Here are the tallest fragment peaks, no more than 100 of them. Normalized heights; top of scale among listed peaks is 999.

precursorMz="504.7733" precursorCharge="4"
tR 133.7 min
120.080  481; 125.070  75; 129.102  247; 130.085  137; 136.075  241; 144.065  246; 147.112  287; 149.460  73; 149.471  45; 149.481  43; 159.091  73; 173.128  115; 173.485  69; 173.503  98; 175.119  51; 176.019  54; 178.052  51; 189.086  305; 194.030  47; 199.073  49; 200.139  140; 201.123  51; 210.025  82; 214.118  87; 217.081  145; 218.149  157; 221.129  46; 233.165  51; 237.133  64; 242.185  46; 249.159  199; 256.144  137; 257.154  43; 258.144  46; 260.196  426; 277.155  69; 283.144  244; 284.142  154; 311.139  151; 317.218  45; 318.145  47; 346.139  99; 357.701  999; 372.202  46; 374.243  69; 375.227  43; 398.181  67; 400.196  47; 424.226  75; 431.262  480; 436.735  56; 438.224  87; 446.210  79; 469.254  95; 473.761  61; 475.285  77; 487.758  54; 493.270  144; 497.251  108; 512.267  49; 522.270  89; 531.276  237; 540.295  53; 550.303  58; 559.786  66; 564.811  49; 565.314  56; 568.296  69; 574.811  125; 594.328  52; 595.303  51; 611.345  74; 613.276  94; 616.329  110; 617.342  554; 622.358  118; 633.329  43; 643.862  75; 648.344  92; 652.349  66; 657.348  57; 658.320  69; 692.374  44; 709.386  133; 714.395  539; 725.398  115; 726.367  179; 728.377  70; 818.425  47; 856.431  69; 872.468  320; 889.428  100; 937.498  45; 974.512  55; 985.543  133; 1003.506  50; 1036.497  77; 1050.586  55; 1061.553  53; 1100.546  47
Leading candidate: DKYIHAFVSLGAPWGGVAK
Confidence: 99%
Other candidates: none found
Mods: none | Calculated mass: 2015.0629 Da | Matched intensity: 46% | Protein match: Lysosomal phospholipase A and acyltransferase (Pla2g15, Q8VEB4) | Organism: Mus musculus | Residues whose order the peaks leave open: D1-A6, L10-G11
Assigned peaks:
120.080 → Imm-F
129.102 → y1-H2O
130.085 → y1-NH3
136.075 → Imm-Y
147.112 → y1
159.091 → Imm-W
200.139 → y2-H2O
201.123 → y2-NH3
214.118 → internal GGV
218.149 → y2
258.144 → internal SLG
317.218 → y3
357.701 → y7(2+)
374.243 → y4
398.181 → internal PWGG
400.196 → internal WGGV
431.262 → y5
438.224 → b7(2+)
469.254 → internal IHAF
487.758 → b8(2+)
497.251 → internal PWGGV
522.270 → b9-H2O(2+)
531.276 → b9(2+)
616.329 → b11(2+)
617.342 → y6
714.395 → y7
728.377 → b6
974.512 → b8
1061.553 → b9
Likely interfering peptide: DTFYIFNHVDIK, charge 3, m/z 504.59; its peaks: b2 217.081, y2 260.196, y3 375.227, y6 725.398, y7 872.468, y8 985.543

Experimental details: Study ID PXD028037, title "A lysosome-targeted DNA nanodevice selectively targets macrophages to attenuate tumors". The sample under study is from Mus musculus. Proteins were proteolysed with trypsin. The peptide ions were fragmented by HCD; the mass spectrometer was Orbitrap Fusion Lumos.